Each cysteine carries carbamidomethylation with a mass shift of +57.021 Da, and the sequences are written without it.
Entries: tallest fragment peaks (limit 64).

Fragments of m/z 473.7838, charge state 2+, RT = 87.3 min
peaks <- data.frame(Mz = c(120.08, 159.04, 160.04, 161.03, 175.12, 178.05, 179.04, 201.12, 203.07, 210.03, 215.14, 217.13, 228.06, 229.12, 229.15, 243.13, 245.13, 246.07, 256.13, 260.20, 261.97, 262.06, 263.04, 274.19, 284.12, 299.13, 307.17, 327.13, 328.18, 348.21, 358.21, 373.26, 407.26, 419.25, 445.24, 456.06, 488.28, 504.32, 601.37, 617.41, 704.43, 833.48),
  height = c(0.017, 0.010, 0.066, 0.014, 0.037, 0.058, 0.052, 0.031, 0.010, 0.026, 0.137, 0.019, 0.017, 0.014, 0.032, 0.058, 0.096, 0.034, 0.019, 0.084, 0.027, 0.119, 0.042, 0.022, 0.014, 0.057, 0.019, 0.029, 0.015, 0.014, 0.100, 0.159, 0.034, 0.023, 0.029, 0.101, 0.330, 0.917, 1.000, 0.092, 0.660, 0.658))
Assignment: IESLPFLK
Certainty: 99%
Modifications: none | Chemical formula: C46H75N9O12 | Theoretical neutral mass: 945.5535 Da | Precursor mass error: -0.5 ppm | Explained intensity: 55% | Bond coverage: 6 of 7 | Taxon: Homo sapiens | Neutral mass: 945.553 Da | Cleavage: one end was not made by the enzyme | Order not fixed by the main ion series: L7-K8
Assigned peaks:
ion	m/z
y2	260.20
y3	407.26
y4	504.32
y5	617.41
y6	704.43
y7	833.48
b2	243.13
a2	215.14
SL internal	201.12
PF-CO internal	217.13
PF internal	245.13
LPF internal	358.21
SLPF internal	445.24
immonium F	120.08

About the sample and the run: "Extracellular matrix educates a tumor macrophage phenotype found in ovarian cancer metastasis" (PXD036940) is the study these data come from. The biological material was derived from Homo sapiens. Sample conditions: clinical group: ovarian cancer metastasis; extract: ECM enrichment, urea solubilization, trypsin digest. Enzymatic digestion was performed using trypsin. The instrument in this experiment was Q Exactive.